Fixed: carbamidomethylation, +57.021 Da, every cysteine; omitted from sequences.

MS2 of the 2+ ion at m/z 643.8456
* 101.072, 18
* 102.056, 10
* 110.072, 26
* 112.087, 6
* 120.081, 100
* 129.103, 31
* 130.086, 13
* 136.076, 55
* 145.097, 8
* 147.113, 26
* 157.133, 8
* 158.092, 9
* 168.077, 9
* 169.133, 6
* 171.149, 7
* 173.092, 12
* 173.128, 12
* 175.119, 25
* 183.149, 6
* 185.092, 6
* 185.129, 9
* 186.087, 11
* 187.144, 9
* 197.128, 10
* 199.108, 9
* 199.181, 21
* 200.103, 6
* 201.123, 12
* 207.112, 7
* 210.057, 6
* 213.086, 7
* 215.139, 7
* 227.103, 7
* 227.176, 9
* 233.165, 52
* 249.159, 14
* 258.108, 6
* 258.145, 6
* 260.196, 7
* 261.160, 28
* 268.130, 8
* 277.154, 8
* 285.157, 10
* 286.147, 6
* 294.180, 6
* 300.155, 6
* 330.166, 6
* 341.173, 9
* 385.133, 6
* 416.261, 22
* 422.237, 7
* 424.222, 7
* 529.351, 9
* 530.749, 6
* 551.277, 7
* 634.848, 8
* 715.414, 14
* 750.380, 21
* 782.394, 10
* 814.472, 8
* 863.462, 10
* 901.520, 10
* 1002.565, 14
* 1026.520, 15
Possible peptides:
1) FLYLAQEQFK (99%)
Modifications: none
Molecular formula: C63H91N13O16
Intensity explained: 51%
Bond coverage: 7 of 9
Protein: Protein-tyrosine-phosphatase (CELE_Y69A2AR.19, Q95XJ2)
Organism: Caenorhabditis elegans
Residues the ladder does not order: F1-L2, A5-Q6
Annotation: y1 (147.113) | y2 (294.180) | y3 (422.237) | y4 (551.277) | y6 (750.380) | y7 (863.462) | y8 (1026.520) | b2 (261.160) | b3 (424.222) | y1-H2O (129.103) | y1-NH3 (130.086) | y2-NH3 (277.154) | a2 (233.165) | int. LA-CO (157.133) | int. LA (185.129) | int. AQ (200.103) | int. QE (258.108) | imm(Q) (101.072) | imm(E) (102.056) | imm(F) (120.081) | imm(Y) (136.076)

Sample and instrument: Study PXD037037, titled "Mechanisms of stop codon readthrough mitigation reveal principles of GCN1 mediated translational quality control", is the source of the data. Species listed for the study: Caenorhabditis elegans and Homo sapiens. The digesting enzyme was trypsin. MS instrument: Q Exactive HF | fragmentation: HCD.